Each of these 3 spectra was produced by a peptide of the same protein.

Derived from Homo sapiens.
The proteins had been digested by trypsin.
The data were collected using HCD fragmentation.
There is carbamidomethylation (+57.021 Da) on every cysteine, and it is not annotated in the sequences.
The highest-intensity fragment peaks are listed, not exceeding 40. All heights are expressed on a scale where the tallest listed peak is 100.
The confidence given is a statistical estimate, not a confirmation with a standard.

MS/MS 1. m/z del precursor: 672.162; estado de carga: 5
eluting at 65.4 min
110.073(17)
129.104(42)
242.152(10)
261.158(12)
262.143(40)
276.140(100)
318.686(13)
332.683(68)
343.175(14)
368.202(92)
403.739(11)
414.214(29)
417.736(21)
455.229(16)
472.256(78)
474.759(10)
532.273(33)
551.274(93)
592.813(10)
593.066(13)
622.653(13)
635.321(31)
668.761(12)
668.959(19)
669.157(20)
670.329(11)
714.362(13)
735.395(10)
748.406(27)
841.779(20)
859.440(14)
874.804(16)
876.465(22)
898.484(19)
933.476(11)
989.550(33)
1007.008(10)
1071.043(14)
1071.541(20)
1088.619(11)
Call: RGEAHLAVNDFELARADFQKVLQLYPNNK
Estimated confidence: very high
What each peak is: {"110.073": "imm(H)", "129.104": "y1-H2O", "242.152": "internal LQ", "261.158": "y2", "276.140": "b5^2", "332.683": "b6^2", "343.175": "b3", "368.202": "b7^2", "414.214": "b4", "417.736": "b8^2", "455.229": "y4-NH3", "472.256": "y4", "474.759": "b9^2", "532.273": "b10^2", "551.274": "b5", "622.653": "b17^3", "635.321": "y5", "668.761": "precursor-NH3^5", "668.959": "precursor-NH3^5 isotope", "669.157": "precursor-NH3^5 2nd isotope", "670.329": "b12^2", "714.362": "b19^3", "735.395": "b7", "748.406": "y6", "841.779": "y21^3", "859.440": "y7-NH3", "874.804": "y22^3", "876.465": "y7", "898.484": "y23^3", "933.476": "b17^2", "989.550": "y8", "1007.008": "b18^2", "1071.043": "b19^2", "1071.541": "b19^2 isotope", "1088.619": "y9"}

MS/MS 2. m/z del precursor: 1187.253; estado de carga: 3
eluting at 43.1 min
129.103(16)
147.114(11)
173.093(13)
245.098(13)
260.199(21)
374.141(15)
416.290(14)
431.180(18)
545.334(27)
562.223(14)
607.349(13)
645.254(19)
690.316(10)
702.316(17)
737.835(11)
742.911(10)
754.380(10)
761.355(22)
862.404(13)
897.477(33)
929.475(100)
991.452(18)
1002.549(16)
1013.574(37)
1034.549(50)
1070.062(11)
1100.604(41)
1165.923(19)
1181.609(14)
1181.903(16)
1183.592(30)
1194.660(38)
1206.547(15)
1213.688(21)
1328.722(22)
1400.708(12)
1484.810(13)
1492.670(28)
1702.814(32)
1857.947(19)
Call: TAEEMKATESGAQSAPLPM[+15.9949]EGVDISPKQDEGVLK
Estimated confidence: very high
What each peak is: {"129.103": "y1-H2O", "147.114": "y1", "173.093": "b2", "245.098": "internal PM[+15.9949]", "260.199": "y2", "374.141": "internal PM[+15.9949]E", "416.290": "y4", "431.180": "b4", "545.334": "y5", "562.223": "b5", "607.349": "y11^2", "690.316": "b6", "702.316": "b14-H2O^2", "737.835": "b15-H2O^2", "742.911": "y14^2", "761.355": "b7", "862.404": "b8", "897.477": "y17-CH4SO^2", "929.475": "y17^2", "991.452": "b9", "1002.549": "y19-CH4SO^2", "1013.574": "y9", "1034.549": "y19^2", "1070.062": "y20^2", "1100.604": "y10", "1165.923": "precursor-CH4SO^3", "1206.547": "b12", "1213.688": "y11", "1328.722": "y12", "1484.810": "y14", "1492.670": "b15", "1702.814": "b17", "1857.947": "y17"}

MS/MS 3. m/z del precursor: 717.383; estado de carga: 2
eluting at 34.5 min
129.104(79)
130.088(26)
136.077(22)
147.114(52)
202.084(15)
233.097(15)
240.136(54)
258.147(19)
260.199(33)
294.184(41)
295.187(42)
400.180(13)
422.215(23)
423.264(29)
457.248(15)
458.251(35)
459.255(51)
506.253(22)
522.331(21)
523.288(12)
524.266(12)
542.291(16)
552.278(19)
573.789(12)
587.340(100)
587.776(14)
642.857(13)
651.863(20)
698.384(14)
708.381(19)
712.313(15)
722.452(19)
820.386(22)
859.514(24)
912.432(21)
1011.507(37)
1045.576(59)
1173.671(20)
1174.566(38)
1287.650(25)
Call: MEKGEHSIVYLK
Estimated confidence: very high
What each peak is: {"129.104": "y1-H2O", "130.088": "y1-NH3", "136.077": "imm(Y)", "147.114": "y1", "233.097": "a2", "240.136": "internal EK-H2O", "258.147": "internal EK", "260.199": "y2", "400.180": "b7^2", "423.264": "y3", "506.253": "b9^2", "522.331": "y4", "523.288": "y9^2", "587.340": "y10^2", "642.857": "y11-H2O^2", "651.863": "y11^2", "708.381": "precursor-H2O^2", "712.313": "b6", "722.452": "y6", "859.514": "y7", "912.432": "b8", "1011.507": "b9", "1045.576": "y9", "1173.671": "y10", "1174.566": "b10", "1287.650": "b11"}

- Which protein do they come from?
  Peptidyl-prolyl cis-trans isomerase FKBP4 (FKBP4, Q02790).

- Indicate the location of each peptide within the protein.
  TAEEMKATESGAQSAPLPMEGVDISPKQDEGVLK (2-35), MEKGEHSIVYLK (211-222), RGEAHLAVNDFELARADFQKVLQLYPNNK (359-387).

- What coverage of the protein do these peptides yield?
  They account for 75 of the protein's 459 residues (16%).